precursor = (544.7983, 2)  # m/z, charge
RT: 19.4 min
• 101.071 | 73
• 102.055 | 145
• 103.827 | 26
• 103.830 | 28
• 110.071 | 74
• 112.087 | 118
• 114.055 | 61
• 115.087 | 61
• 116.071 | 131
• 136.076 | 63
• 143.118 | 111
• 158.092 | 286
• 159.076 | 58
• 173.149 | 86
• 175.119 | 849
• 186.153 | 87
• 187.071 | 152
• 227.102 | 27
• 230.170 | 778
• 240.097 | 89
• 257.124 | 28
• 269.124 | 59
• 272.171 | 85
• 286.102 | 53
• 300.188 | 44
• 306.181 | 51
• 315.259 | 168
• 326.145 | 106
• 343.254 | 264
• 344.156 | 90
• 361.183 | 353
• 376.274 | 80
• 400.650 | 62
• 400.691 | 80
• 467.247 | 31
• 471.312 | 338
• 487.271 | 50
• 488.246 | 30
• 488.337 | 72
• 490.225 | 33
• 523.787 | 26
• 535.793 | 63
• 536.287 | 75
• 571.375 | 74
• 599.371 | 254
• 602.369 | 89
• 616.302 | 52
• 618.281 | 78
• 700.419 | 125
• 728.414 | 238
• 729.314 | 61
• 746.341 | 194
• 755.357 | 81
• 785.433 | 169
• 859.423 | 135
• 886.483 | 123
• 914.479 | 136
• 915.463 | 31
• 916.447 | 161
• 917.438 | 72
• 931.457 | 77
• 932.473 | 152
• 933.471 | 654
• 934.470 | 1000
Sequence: [TMT6plex]-LQQEGER (near certain, 99%)
Modified residues: a TMT 6/10/11-plex tag on the N-terminus
Theoretical neutral mass: 1087.5825 Da
Error: -0.4 ppm
Backbone bonds with an ion: 6 of 6
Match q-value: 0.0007
Source protein: Transcription initiation factor TFIID subunit 6 (Taf6, Q63801)
Location: 396-402
Taxon: Rattus norvegicus
Fragment assignments: {"101.07": "imm Q", "102.06": "imm E", "112.09": "imm R-NH3", "158.09": "y1-NH3", "175.12": "y1", "230.17": "cleaved tag", "315.26": "a1", "343.25": "b1", "344.16": "y3-NH3", "361.18": "y3", "471.31": "b2", "490.23": "y4", "535.79": "parent-H2O²⁺", "536.29": "parent-NH3²⁺", "571.38": "a3", "599.37": "b3", "618.28": "y5", "700.42": "a4", "728.41": "b4", "729.31": "y6-NH3", "746.34": "y6", "785.43": "b5", "886.48": "a6", "914.48": "b6"}

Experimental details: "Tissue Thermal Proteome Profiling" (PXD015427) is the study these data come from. Origin (species): Rattus norvegicus. Thermal proteome profiling is applied to tissues from animals dosed with the histone deacetylase inhibitor panobinostat, and to whole blood, to map proteome-wide thermal stability and organ-specific target and off-target engagement. Samples heated across a temperature range are multiplexed with TMT10 labels, so each run holds several temperature points. The proteins had been digested by trypsin. Instrument: Q Exactive, HCD.